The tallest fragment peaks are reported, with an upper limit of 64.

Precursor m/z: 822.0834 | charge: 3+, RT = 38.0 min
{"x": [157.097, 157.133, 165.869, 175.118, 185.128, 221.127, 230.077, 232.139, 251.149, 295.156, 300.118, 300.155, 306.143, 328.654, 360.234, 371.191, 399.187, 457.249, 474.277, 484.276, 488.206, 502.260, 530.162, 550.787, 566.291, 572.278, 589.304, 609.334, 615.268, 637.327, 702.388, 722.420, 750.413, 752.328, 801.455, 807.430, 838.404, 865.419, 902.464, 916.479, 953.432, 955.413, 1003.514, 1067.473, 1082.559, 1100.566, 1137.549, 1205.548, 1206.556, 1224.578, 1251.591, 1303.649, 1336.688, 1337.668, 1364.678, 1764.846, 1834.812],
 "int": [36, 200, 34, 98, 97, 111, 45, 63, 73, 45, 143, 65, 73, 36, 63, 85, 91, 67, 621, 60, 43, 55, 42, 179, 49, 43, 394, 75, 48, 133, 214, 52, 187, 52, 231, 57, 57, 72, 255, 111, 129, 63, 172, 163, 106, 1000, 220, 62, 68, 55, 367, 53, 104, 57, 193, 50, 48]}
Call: ALDSLHLGSQDNLPSDVLN(deam)NKGR, 98%
PTMs: deamidation on N19 | Molecular formula: C103H170N32O38 | Share of listed intensity explained: 76% | Bonds covered: 17 of 22 | Organism: Flavobacterium johnsoniae | Order not fixed by the main ion series: A1-L2, S4-H6, S9-D11
What each peak is: 1100.566 y10, 474.277 y4, 589.304 y5, 1251.591 b12, 801.455 y7, 1137.549 b11, 702.388 y6, 157.133 a2, 1364.678 b13, 750.413 b7, 550.787 y10^2, 1003.514 y9, 300.118 int(PSD), 637.327 b6, 916.479 y8, 1082.559 y10-18, 1336.688 a13, 175.118 y1, 185.128 b2, 399.187 int(PSDV), 609.334 a6, 251.149 int(LH), 457.249 y4-17, 300.155 b3, 360.234 y3, 232.139 y2, 807.430 b8, 502.260 y9^2, 722.420 a7, 230.077 int(DN), 295.156 y5^2, 572.278 y5-17

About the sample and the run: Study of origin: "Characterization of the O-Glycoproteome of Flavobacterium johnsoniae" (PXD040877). The sample material stems from Flavobacterium johnsoniae UW101. The sample: strain: UW101; extract: SDS-PAGE gel bands, trypsin digest. The peptides come from proteins digested with trypsin. The measurements were made on Orbitrap Fusion Lumos.